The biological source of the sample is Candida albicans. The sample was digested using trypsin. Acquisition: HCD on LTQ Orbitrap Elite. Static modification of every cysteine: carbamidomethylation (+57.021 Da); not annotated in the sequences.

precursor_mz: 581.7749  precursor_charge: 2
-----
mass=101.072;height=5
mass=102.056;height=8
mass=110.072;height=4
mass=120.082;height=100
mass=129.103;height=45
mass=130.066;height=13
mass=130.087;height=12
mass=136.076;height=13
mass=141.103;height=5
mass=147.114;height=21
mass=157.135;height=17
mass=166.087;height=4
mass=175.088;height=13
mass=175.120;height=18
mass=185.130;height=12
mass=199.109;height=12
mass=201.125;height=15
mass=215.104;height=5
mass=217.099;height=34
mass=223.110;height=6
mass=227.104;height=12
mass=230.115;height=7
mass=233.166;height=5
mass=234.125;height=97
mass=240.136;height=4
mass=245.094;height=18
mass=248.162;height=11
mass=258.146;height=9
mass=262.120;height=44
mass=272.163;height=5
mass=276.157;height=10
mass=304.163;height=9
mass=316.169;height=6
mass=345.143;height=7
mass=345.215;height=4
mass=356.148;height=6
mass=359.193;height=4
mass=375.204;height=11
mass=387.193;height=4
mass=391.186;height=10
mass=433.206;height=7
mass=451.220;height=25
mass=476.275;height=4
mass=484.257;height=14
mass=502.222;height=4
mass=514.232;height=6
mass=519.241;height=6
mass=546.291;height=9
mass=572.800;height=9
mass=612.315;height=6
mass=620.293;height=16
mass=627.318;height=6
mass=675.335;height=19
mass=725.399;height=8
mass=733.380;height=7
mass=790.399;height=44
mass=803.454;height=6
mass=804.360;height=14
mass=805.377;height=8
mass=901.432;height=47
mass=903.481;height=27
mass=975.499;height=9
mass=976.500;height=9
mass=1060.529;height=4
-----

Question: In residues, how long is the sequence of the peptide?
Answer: 9 amino acid residues.

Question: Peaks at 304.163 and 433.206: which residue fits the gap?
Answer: Observed difference: 129.043. Matching residue: glutamate (E). Residue mass: 129.043.

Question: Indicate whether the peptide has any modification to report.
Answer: None to report.

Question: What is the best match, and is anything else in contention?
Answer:
1. FNPEELEER: secure, 99%

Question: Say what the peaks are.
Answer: 175.120 y1, 304.163 y2, 433.206 y3, 546.291 y4, 675.335 y5, 901.432 y7, 451.220 y7^2, 262.120 b2, 245.094 b2-NH3, 234.125 a2, 199.109 int. PE-CO, 227.104 int. PE, 356.148 int. PEE, 102.056 imm E, 120.082 imm F
Probably mixed in: ALSYLQPPDR (2+, m/z 580.31): 185.130 b2, 272.163 b3, 484.257 y4, 612.315 y5, 725.399 y6, 975.499 y8